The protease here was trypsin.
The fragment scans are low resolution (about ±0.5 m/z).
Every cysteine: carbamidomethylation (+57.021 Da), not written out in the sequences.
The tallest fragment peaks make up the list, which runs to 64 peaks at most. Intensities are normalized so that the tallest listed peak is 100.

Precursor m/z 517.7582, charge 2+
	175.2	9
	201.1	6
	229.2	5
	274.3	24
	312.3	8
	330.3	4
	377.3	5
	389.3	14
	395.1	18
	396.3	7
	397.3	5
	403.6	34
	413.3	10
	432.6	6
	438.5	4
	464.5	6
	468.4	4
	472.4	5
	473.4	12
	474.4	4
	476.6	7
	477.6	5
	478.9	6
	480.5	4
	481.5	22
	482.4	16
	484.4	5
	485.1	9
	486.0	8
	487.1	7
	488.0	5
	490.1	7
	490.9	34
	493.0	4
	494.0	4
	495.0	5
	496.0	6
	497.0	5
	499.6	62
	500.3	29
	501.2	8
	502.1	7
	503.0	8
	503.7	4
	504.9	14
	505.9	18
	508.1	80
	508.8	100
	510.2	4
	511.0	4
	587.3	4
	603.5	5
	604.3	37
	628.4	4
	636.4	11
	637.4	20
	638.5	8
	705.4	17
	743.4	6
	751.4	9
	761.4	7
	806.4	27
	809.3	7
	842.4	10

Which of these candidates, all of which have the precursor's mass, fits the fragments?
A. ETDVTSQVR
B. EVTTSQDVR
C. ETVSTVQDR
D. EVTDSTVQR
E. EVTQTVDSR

B, which is EVTTSQDVR. b and y ions matched: 3 for A, 10 for B, 3 for C, 7 for D and 8 for E.

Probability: 0.99
Fragment assignments: {"175.2": "y1", "201.1": "a2", "229.2": "b2", "274.3": "y2", "312.3": "b3-H2O", "330.3": "b3", "389.3": "y3", "403.6": "y7++", "508.8": "p-H2O++", "587.3": "y5-NH3", "604.3": "y5", "628.4": "b6-H2O", "705.4": "y6", "743.4": "b7-H2O", "761.4": "b7", "806.4": "y7", "842.4": "b8-H2O"}